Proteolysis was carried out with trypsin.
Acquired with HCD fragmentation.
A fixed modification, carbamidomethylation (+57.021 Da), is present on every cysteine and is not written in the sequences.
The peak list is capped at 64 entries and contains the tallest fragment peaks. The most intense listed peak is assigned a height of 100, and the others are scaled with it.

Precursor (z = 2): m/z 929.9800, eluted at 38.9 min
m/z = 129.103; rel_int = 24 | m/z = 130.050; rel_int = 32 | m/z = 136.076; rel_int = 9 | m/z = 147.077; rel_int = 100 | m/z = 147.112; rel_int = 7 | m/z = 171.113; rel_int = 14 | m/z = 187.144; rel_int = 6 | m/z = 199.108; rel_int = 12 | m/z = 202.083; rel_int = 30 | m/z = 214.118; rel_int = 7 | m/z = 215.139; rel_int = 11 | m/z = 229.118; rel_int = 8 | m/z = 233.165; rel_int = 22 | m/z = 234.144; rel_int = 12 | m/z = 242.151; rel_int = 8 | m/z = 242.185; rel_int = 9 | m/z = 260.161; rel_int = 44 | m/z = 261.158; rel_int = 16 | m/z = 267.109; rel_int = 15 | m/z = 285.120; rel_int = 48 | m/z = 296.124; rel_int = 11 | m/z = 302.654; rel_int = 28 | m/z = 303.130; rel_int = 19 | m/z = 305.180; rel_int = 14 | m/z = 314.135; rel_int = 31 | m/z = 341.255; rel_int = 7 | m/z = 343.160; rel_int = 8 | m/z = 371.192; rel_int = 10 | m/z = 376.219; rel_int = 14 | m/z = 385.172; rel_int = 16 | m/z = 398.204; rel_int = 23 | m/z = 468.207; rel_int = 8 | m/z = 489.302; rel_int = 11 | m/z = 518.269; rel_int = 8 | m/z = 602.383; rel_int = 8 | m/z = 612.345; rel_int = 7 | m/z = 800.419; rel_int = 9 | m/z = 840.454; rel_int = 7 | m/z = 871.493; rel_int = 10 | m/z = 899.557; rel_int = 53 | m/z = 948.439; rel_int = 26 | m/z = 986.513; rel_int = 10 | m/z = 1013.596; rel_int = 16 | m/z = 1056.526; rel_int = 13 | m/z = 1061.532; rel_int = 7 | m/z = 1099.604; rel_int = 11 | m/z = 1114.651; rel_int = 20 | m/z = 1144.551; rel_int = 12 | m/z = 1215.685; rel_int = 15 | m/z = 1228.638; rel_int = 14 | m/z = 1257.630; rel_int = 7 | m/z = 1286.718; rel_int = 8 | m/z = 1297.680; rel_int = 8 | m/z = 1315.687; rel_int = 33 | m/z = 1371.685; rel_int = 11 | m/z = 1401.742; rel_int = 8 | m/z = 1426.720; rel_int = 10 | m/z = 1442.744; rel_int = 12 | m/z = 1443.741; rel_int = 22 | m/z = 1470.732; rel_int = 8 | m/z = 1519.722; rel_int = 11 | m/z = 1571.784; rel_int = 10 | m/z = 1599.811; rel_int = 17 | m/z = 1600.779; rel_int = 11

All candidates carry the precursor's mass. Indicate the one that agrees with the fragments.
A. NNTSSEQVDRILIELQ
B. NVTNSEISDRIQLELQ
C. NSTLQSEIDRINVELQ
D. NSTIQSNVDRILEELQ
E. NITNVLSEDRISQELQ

Option C, NSTLQSEIDRINVELQ.

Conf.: 99%
Fragment annotation:
147.077: y1
285.120: b3-H2O
260.161: y2
1315.687: y11
130.050: y1-NH3
202.083: b2
398.204: b4-H2O
1443.741: y12
303.130: b3
1599.811: b14
1228.638: y10
1144.551: b10
1371.685: b12
1099.604: y9
215.139: int. TL
986.513: y8
1426.720: y12-NH3
871.493: y7
371.192: y3-H2O
1470.732: b13
343.160: int. NVE
1297.680: y11-H2O
229.118: int. ID
242.151: y2-H2O
214.118: int. NV
1257.630: b11
187.144: int. TL-CO
Another precursor seems to contribute: FLPTDATTNPSLILAASK, charge 2, m/z 930.51; its peaks: y1 147.112, y2 234.144, b2 261.158, y3 305.180, y4 376.219, y5 489.302, y6 602.383, y9 899.557, y10 1013.596, y11 1114.651, y12 1215.685